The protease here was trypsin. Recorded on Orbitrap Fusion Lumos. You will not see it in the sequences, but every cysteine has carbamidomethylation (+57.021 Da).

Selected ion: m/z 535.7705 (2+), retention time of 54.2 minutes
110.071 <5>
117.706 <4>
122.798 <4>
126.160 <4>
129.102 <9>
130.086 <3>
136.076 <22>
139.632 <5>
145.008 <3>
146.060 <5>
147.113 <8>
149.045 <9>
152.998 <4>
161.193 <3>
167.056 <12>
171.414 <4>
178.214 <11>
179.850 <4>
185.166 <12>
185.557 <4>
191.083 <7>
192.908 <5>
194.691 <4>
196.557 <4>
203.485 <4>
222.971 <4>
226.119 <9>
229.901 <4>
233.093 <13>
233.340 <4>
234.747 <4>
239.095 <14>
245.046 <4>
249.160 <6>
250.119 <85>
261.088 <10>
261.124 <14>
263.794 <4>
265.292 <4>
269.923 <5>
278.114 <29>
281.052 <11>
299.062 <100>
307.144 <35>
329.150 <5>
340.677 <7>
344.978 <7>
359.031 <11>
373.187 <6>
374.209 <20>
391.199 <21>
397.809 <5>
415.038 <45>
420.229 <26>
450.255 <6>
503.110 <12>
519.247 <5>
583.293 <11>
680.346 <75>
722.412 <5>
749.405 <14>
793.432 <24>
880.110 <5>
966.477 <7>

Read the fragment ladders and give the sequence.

Precursor record: m/z 535.7705 | charge 2+ | neutral mass 1069.526 Da.

y ladder as read from the C-terminus, with water plus a proton (19.018) as the base:
y1 147.113: +128.095 = K
y2 307.144: +160.031 = C(+57.02)
y3 420.229: +113.085 = L/I
y4 583.293: +163.064 = Y
y5 680.346: +97.053 = P
y6 793.432: +113.086 = L/I
Mass difference, last y ion to MH+: 277.10 = a gap (could be N + Y, in either order)

Here is the b series, read from the N-terminus and starting from a proton (1.007):
b2 278.114: +277.107 = a gap (could be N + Y, in either order)
b3 391.199: +113.085 = L/I

Combined: [gap 277.107]LPYLCK. These steps give only the mass of each gap. Each L may be isoleucine.

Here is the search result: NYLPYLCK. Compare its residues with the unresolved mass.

NY accounts for the 277.107 gap (calc. 277.106).
Calculated mass 1069.527 Da; observed 1069.526 Da.

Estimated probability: 0.99
Labelled peaks:
147.113: y1
307.144: y2
420.229: y3
583.293: y4
680.346: y5
340.677: y5^2
793.432: y6
278.114: b2
391.199: b3
129.102: y1-H2O
130.086: y1-NH3
261.088: b2-NH3
373.187: b3-H2O
250.119: a2
261.124: internal PY
374.209: internal YLP
136.076: imm(Y)